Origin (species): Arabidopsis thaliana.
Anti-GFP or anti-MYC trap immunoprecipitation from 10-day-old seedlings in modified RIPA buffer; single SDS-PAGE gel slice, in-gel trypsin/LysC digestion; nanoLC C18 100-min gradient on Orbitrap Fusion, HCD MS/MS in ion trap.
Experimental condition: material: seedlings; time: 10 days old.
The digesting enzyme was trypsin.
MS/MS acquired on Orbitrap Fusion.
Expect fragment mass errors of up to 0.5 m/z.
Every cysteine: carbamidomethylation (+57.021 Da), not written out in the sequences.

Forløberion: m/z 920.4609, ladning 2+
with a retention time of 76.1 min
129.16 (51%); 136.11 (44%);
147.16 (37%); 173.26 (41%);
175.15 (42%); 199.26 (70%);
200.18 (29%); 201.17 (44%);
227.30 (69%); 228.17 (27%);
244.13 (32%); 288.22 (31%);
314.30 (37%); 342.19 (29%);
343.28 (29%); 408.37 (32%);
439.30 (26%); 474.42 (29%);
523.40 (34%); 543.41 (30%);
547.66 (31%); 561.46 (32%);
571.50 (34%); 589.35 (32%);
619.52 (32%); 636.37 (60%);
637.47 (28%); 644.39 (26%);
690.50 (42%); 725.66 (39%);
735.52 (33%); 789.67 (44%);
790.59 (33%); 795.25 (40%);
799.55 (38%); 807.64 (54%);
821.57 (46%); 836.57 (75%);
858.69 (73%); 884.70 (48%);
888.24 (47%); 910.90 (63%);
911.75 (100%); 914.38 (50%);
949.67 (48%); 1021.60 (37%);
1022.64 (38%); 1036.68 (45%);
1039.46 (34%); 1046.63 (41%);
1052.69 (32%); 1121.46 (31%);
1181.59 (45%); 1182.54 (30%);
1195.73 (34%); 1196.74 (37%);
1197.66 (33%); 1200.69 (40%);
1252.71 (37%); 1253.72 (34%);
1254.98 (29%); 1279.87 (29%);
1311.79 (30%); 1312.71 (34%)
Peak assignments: precursor-H2O++ = 911.75, y_7 = 836.57, a_2 = 199.26, b_2 = 227.30, y_5 = 636.37, y_14++ = 807.64, y_1-H2O = 129.16, y_8 = 949.67, y_9 = 1036.68, b_3 = 314.30, y_10 = 1196.74, y_1 = 147.16, y_4 = 523.40, y_6 = 735.52, y_10 iso1 = 1197.66, y_3 = 408.37, y_11 = 1311.79, y_5 iso1 = 637.47, b_6 = 644.39
Possible peptides:
1. LLSTNDCSITVLDNFK, high, 99%
Mods: only the fixed ones
Chemical formula: C79H130N20O28S
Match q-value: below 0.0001